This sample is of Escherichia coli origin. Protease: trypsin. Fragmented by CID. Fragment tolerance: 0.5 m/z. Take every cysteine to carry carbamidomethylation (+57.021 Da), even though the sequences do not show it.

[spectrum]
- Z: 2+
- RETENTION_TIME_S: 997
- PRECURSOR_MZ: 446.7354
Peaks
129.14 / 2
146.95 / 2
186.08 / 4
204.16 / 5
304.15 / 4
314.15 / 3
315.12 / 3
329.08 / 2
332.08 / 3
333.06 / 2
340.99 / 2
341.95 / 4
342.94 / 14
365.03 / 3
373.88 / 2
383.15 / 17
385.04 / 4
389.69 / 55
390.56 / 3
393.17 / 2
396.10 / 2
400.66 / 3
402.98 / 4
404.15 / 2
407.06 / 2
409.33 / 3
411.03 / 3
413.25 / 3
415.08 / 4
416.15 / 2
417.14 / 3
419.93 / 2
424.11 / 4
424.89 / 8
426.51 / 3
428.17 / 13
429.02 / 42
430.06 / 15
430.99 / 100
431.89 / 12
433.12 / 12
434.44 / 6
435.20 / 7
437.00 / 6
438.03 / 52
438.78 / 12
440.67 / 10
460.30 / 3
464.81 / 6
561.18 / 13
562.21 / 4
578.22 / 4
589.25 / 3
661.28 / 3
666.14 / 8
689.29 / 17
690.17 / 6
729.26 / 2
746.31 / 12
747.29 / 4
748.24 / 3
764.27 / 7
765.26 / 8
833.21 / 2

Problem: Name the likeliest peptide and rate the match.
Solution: RFEQQGK (prob. 98%)

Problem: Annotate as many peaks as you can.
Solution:
| m/z | ion |
|---|---|
| 146.95 | y_1 |
| 186.08 | y_2-H2O |
| 204.16 | y_2 |
| 304.15 | b_2 |
| 314.15 | y_3-H2O |
| 315.12 | y_3-NH3 |
| 332.08 | y_3 |
| 415.08 | b_3-H2O |
| 438.03 | precursor-H2O(2+) |
| 460.30 | y_4 |
| 561.18 | b_4 |
| 562.21 | b_4 isotope |
| 589.25 | y_5 |
| 689.29 | b_5 |
| 690.17 | b_5 isotope |
| 729.26 | b_6-NH3 |
| 746.31 | b_6 |
| 747.29 | b_6 isotope |

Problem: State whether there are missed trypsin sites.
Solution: Count: 1. Location: after R1.

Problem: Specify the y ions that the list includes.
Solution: y1, y2, y3, y4 and y5.